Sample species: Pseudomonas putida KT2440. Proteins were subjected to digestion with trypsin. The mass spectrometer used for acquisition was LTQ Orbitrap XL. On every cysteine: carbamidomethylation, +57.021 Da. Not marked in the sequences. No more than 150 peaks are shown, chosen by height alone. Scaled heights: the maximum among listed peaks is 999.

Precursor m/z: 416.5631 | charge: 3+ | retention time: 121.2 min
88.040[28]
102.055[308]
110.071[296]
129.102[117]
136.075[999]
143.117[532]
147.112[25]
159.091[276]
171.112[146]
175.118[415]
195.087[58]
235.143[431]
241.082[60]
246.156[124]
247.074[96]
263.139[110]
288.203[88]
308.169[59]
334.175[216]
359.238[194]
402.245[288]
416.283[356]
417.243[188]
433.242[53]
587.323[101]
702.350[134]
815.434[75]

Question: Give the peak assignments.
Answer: Imm-D (88.040), Imm-Y (136.075), a2 (143.117), b2 (171.112), y1 (175.118), internal VY-CO (235.143), internal VY (263.139), y2 (288.203), b3 (334.175), y3 (402.245), b4 (433.242), y5 (587.323), y6 (702.350), y7 (815.434)

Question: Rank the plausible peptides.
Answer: AVYVLDGQNLR
How sure: 99%

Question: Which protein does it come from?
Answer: Sulfate adenylyltransferase subunit 1 (cysNC, Q88NA8), residues 495 to 505.

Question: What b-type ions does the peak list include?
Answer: b2, b3 and b4.

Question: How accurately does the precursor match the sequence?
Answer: The error is +0.4 ppm relative to the theoretical m/z of 416.5629.

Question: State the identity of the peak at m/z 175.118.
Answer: The peak at m/z 175.118 is y1: the last residue (R), charge 1+.